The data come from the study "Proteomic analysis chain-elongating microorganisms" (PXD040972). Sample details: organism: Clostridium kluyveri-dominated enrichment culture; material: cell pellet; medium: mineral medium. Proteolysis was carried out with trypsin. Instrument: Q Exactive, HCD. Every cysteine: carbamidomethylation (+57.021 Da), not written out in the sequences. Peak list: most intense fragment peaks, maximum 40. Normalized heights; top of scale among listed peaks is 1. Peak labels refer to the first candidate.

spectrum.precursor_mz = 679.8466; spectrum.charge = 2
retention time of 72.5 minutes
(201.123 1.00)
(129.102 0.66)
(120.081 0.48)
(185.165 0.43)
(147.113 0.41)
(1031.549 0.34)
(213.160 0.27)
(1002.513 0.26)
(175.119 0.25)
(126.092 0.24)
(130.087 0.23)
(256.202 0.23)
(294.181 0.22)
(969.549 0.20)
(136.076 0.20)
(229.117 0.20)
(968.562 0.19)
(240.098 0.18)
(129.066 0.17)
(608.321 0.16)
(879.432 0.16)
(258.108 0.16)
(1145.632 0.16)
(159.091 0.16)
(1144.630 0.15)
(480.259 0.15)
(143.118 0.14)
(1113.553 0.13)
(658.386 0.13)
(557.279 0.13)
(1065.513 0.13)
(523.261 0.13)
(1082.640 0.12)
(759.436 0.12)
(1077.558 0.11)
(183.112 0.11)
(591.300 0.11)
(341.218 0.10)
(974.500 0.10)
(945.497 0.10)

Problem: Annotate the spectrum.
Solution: 147.113 -> y(1), 294.181 -> y(2), 480.259 -> y(3), 608.321 -> y(4), 945.497 -> y(7), 1002.513 -> y(8), 229.117 -> b(2), 879.432 -> b(8), 1065.513 -> b(9), 129.102 -> y(1)-18, 130.087 -> y(1)-17, 591.300 -> y(4)-17, 1113.553 -> y(9)-17, 557.279 -> y(9)-17^2, 201.123 -> a(2), 120.081 -> immonium F, 159.091 -> immonium W

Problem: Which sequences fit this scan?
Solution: DLQGSHIQWFK
ID confidence: 99%

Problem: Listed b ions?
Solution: b2, b8 and b9.